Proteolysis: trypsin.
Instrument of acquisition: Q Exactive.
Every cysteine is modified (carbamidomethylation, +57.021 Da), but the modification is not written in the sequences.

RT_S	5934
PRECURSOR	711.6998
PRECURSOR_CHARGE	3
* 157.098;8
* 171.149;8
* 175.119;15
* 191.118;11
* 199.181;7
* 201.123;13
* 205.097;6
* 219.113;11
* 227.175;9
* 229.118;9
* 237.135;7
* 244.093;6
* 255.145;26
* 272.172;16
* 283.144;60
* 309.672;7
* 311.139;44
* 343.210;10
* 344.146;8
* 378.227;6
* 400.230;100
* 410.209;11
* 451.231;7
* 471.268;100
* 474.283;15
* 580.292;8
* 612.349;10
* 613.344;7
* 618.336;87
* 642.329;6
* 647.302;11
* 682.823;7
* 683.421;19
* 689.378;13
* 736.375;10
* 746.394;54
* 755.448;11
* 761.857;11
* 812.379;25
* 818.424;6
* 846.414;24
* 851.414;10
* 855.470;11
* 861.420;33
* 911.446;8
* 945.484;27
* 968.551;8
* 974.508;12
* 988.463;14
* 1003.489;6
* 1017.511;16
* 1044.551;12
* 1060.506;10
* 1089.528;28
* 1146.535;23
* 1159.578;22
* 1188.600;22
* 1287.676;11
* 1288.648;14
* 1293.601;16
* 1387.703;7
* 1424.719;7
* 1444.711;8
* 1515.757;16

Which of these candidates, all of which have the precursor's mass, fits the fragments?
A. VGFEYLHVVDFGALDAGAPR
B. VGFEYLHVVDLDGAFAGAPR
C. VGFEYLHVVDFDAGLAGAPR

Pick B, VGFEYLHVVDLDGAFAGAPR. Matched b and y fragment ions: 17 for A, 24 for B and 17 for C.

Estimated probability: 90%
Ion assignments:
b2	157.098
y1	175.119
internal AF-CO	191.118
internal DL-CO	201.123
internal GF	205.097
internal AF	219.113
internal DL	229.118
internal HV	237.135
internal DGA	244.093
y2-NH3	255.145
y2	272.172
y6++	309.672
y3	343.210
internal DLD	344.146
y4	400.230
internal HVVD	451.231
y5	471.268
b10++	580.292
y6	618.336
y7	689.378
y8	746.394
a7	818.424
b7	846.414
y9	861.420
b8	945.484
y10	974.508
y19++	1017.511
b9	1044.551
y11	1089.528
b10	1159.578
y12	1188.600
y13	1287.676
y14	1424.719
b13	1444.711
b14	1515.757
Likely also present: FYVVTGTAFGTHDFDWIR/3 at m/z 711.34, with b2 311.139, b3 410.209, y3 474.283, y5 736.375, y7 988.463, y9 1146.535, y10 1293.601